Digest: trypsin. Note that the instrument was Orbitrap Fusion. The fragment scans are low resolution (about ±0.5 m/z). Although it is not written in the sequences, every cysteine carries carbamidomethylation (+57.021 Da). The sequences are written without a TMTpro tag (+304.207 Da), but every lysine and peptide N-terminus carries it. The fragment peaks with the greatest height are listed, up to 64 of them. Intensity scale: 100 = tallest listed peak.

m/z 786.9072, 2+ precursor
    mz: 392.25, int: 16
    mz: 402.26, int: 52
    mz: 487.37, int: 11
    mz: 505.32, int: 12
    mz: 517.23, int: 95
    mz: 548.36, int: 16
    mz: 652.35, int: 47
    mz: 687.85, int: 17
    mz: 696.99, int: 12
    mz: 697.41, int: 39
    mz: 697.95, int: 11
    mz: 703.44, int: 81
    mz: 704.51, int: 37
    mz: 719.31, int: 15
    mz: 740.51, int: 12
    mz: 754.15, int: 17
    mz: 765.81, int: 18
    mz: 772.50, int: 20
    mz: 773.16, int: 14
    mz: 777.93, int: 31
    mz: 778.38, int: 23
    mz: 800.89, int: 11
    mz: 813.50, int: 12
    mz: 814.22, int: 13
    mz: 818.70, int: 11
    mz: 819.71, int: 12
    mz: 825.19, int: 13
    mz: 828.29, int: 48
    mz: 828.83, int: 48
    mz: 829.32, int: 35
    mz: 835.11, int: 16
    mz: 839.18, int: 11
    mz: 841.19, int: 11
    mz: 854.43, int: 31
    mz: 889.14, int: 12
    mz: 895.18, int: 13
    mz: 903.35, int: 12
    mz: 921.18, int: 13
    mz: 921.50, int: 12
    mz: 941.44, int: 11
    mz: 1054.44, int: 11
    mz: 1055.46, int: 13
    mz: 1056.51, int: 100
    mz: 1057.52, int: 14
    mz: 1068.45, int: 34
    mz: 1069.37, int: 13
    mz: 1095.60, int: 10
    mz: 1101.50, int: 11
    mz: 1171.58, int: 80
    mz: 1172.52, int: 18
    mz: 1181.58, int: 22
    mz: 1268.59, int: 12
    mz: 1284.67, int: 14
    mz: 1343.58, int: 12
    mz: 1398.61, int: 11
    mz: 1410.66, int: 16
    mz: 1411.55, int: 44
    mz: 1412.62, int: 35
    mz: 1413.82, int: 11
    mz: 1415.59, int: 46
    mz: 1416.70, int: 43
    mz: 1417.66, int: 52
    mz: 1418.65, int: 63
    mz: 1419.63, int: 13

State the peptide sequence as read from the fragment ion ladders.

Charge 2+ and m/z 786.9072 put the neutral mass of the precursor at 1571.800 Da.

y-ion series, C-terminus onward, starting at 19.018 (water plus a proton):
y? 402.26: +383.24 = an unread stretch
y? 517.23: +114.97 = D
y? 719.31: +202.08 = a gap that could be A + M, or D + S, or T + T
y? 921.50: +202.19 = a gap that could be A + M, or D + S, or T + T
y? 1068.45: +146.95 = F
y? 1181.58: +113.13 = L/I
Last y ion to whole peptide (MH+): 391.23 = S with the terminal +304.21

Reading from the N-terminal end, the b series starts at a proton (1.007):
b1 392.25: +391.24 = S with the terminal +304.21
b2 505.32: +113.07 = L/I
b3 652.35: +147.03 = F
b5 854.43: +202.08 = a gap that could be A + M, or D + S, or T + T
b6 941.44: +87.01 = S
b7 1056.51: +115.07 = D
b8 1171.58: +115.07 = D
b9 1284.67: +113.09 = L/I
b10 1398.61: +113.94 = N
Final b -> MH+ less water: 156.19 = R

Together the steps give SLF<202.08>SDDLNR, with each open stretch written as its mass. Mass does not tell L from I, so L stands for either.

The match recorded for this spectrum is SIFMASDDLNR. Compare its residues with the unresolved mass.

202.08 Da is MA, whose residues add up to 202.078.
Calculated mass 1571.794 Da; observed 1571.800 Da.

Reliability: very high
Peak identities: 392.25 b1; 402.26 y3; 487.37 b2-H2O; 505.32 b2; 517.23 y4; 652.35 b3; 719.31 y6; 777.93 precursor-H2O(2+); 854.43 b5; 903.35 y8-H2O; 921.50 y8; 941.44 b6; 1056.51 b7; 1057.52 b7+i; 1068.45 y9; 1069.37 y9+i; 1171.58 b8; 1172.52 b8+i; 1181.58 y10; 1284.67 b9; 1398.61 b10